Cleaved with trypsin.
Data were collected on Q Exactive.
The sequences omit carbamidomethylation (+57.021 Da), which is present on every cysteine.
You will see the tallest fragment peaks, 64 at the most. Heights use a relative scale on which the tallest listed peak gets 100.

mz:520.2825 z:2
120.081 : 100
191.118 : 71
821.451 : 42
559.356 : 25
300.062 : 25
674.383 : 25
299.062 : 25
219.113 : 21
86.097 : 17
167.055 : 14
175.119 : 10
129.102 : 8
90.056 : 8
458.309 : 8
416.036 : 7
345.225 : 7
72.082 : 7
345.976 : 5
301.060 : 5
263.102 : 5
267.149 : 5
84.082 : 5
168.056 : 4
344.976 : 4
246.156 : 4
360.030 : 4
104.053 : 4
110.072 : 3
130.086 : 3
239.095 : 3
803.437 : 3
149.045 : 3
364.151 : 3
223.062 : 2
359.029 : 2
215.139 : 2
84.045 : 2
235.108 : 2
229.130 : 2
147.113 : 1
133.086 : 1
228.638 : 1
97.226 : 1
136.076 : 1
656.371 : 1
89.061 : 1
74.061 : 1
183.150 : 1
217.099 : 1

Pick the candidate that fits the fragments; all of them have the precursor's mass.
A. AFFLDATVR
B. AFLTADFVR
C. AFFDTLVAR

AFFDTLVAR, listed as C.

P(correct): 99%
Annotated peaks:
175.119  y1
246.156  y2
345.225  y3
458.309  y4
559.356  y5
674.383  y6
821.451  y7
219.113  b2
229.130  y2-NH3
656.371  y6-H2O
803.437  y7-H2O
191.118  a2
215.139  TL internal
235.108  FD-CO internal
263.102  FD internal
364.151  FDT internal
72.082  Imm-V
74.061  Imm-T
86.097  Imm-L/I
120.081  Imm-F